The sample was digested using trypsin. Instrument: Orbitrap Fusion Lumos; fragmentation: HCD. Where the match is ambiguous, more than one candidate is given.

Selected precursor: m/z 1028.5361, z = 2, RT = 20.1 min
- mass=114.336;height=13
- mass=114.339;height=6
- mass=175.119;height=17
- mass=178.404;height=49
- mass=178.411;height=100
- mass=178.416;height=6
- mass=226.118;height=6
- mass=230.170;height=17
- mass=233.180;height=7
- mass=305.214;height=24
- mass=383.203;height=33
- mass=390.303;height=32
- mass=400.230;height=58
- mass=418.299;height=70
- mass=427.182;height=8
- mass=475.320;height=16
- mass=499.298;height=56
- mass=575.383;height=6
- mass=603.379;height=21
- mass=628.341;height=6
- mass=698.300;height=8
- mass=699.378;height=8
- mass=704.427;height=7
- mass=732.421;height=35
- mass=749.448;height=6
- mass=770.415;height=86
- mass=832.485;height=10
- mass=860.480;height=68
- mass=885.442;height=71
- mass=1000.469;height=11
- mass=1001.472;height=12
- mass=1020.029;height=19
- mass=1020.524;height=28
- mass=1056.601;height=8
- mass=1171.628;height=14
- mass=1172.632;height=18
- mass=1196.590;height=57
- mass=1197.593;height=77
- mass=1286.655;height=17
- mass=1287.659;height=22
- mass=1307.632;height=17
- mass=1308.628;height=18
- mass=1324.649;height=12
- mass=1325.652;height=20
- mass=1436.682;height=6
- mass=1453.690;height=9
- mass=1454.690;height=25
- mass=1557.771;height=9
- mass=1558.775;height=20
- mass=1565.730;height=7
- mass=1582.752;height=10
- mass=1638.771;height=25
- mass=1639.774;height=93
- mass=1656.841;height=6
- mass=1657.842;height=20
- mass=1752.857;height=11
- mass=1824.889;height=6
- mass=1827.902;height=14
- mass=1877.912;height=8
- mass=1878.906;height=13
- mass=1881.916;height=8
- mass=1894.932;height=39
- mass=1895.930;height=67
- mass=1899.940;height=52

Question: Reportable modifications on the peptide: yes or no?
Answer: Yes: a TMTpro tag on the N-terminus.

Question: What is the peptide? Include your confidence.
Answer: [TMTpro]-IGQEQPVDDAAEVPQR
Est. probability: 99%

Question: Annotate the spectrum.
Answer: y1 at 175.119; int. QP at 226.118; tag ion at 305.214; y3-NH3 at 383.203; a1 at 390.303; y3 at 400.230; b1 at 418.299; int. PVDD at 427.182; b2 at 475.320; y4 at 499.298; a3 at 575.383; b3 at 603.379; y5 at 628.341; y6 at 699.378; a4 at 704.427; b4 at 732.421; y7 at 770.415; a5 at 832.485; b5 at 860.480; y8 at 885.442; y9 at 1000.469; y9 isotope at 1001.472; parent-NH3²⁺ at 1020.029; parent-NH3²⁺ isotope at 1020.524; b7 at 1056.601; b8 at 1171.628; b8 isotope at 1172.632; y11 at 1196.590; y11 isotope at 1197.593; b9 at 1286.655; b9 isotope at 1287.659; y12-NH3 at 1307.632; y12-NH3 isotope at 1308.628; y12 at 1324.649; y13 at 1453.690; b12 at 1557.771; y15 at 1638.771; b13 at 1656.841

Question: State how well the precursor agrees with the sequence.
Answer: Since the calculated m/z is 1028.5351, the error works out to +0.9 ppm.

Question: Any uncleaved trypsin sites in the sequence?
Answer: The peptide contains none.

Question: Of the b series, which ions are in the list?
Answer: b1, b2, b3, b4, b5, b7, b8, b9, b12 and b13.